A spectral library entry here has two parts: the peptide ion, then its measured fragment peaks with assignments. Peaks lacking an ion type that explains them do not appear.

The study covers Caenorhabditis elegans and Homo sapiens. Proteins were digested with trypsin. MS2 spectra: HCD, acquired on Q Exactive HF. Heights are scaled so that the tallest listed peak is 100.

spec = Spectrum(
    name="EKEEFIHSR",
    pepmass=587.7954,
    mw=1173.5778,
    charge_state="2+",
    peaks=[
    (84.044, 27.8, "imm. E-H2O"),
    (84.081, 100.0, "imm. K-NH3"),
    (86.096, 44.6, "imm. L/I"),
    (102.054, 27.2, "a1"),
    (110.071, 39.7, "imm. H"),
    (158.091, 14.3, "y1-NH3"),
    (175.119, 87.8, "y1"),
    (240.134, 83.4, "b2-H2O"),
    (258.144, 13.3, "b2"),
    (262.149, 40.3, "y2"),
    (369.175, 17.6, "b3-H2O"),
    (387.185, 16.8, "b3"),
    (399.210, 58.3, "y3"),
    (512.291, 34.3, "y4"),
    (659.360, 51.4, "y5"),
    (788.414, 48.3, "y6"),
    (917.442, 74.8, "y7")
]
)
Probability: 99%

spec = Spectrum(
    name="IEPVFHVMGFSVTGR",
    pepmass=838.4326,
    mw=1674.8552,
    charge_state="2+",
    peaks=[
    (120.081, 30.9, "imm. F"),
    (169.133, 47.0, "internal PV-CO"),
    (175.118, 18.4, "y1"),
    (197.128, 48.2, "internal PV"),
    (201.123, 11.5, "internal VT"),
    (207.111, 24.1, "internal FS-CO"),
    (209.139, 9.3, "internal HV-CO"),
    (215.139, 30.5, "a2"),
    (235.107, 24.5, "internal FS"),
    (237.134, 14.5, "internal HV"),
    (243.134, 44.4, "b2"),
    (257.140, 11.5, "internal FH-CO"),
    (285.134, 24.8, "internal FH"),
    (333.190, 10.5, "y3"),
    (340.187, 13.9, "b3"),
    (344.194, 20.4, "internal PVF"),
    (384.204, 17.8, "internal VFH"),
    (481.255, 18.6, "internal PVFH"),
    (519.287, 10.8, "y5"),
    (580.320, 19.4, "internal PVFHV"),
    (717.374, 21.0, "y13²⁺"),
    (723.379, 52.6, "b6"),
    (854.418, 100.0, "y8"),
    (953.485, 72.4, "b8"),
    (1090.545, 62.4, "y10"),
    (1237.610, 34.6, "y11"),
    (1433.715, 21.5, "y13")
]
)
Probability: 99%

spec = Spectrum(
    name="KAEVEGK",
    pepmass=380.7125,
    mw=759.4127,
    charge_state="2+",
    peaks=[
    (72.081, 2.7, "imm. V"),
    (84.081, 100.0, "imm. K-NH3"),
    (101.107, 3.3, "a1"),
    (102.055, 3.1, "imm. E"),
    (129.102, 40.5, "y1-H2O"),
    (130.086, 7.7, "y1-NH3"),
    (147.112, 11.8, "y1"),
    (183.113, 3.7, "b2-NH3"),
    (186.123, 4.1, "y2-H2O"),
    (187.107, 2.6, "y2-NH3"),
    (200.139, 1.6, "b2"),
    (204.134, 20.7, "y2"),
    (300.154, 3.1, "internal AEV"),
    (312.156, 1.9, "b3-NH3"),
    (315.165, 4.2, "y3-H2O"),
    (333.177, 4.3, "y3"),
    (432.245, 3.4, "y4"),
    (561.286, 1.7, "y5"),
    (632.323, 5.4, "y6")
]
)
Probability: 99%